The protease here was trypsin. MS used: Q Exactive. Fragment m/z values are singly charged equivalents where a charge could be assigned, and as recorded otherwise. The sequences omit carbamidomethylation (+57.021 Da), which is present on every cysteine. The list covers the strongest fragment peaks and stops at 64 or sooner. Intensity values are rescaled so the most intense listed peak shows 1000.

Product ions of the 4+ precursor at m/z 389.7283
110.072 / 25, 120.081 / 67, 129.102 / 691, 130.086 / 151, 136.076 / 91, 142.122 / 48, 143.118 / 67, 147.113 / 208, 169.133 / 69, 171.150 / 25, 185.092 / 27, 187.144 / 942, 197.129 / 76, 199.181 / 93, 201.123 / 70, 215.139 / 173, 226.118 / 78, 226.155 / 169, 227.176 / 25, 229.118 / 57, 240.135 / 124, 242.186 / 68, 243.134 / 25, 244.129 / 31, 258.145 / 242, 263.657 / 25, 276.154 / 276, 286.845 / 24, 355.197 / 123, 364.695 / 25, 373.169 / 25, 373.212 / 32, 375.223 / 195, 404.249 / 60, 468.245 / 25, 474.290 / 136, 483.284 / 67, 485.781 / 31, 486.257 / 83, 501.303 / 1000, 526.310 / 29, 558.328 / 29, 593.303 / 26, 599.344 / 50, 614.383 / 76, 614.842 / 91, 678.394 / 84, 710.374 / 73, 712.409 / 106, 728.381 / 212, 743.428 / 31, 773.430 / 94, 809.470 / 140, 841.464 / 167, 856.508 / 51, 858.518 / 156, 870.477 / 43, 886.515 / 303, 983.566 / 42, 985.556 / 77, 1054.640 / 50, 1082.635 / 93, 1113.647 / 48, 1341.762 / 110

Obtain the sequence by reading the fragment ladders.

With a charge of 4+, the precursor at m/z 389.7283 amounts to 1554.884 Da as a neutral molecule.

The y series is read from the C-terminus and starts from water plus a proton (19.018):
y1 147.113: +128.095 = K
y2 276.154: +129.041 = E
y3 404.249: +128.095 = K
y4 501.303: +97.054 = P
y5 614.383: +113.080 = L/I
y6 743.428: +129.045 = E
y7 856.508: +113.080 = L/I
y8 985.556: +129.048 = E
y9 1113.647: +128.091 = K
y11 1341.762: +228.115 = possibly D + L/I, or E + V
MH+ - last y ion: 214.13 = possibly L/I + T

These singly charged ions give only part of the sequence: [gap 214.13][gap 228.115]KELELPKEK. Each L may be isoleucine.

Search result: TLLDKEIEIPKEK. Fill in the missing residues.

TL accounts for the 214.13 gap (calc. 214.132).
LD accounts for the 228.115 gap (calc. 228.111).
Total: 1554.887 Da calculated, 1554.884 Da from the precursor.

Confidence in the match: 99%
Fragment ions:
- 129.102: y1-18
- 130.086: y1-17
- 147.113: y1
- 187.144: a2
- 197.129: b2-18
- 199.181: internal-LL-28
- 201.123: internal-LD-28
- 215.139: b2
- 226.155: internal-PK
- 227.176: internal-LL
- 229.118: internal-LD
- 243.134: internal-EI
- 244.129: internal-DK
- 258.145: y2-18
- 276.154: y2
- 355.197: internal-PKE
- 373.169: internal-DKE
- 404.249: y3
- 486.257: internal-LDKE
- 501.303: y4
- 614.383: y5
- 614.842: y10^2
- 743.428: y6
- 856.508: y7
- 985.556: y8
- 1113.647: y9
- 1341.762: y11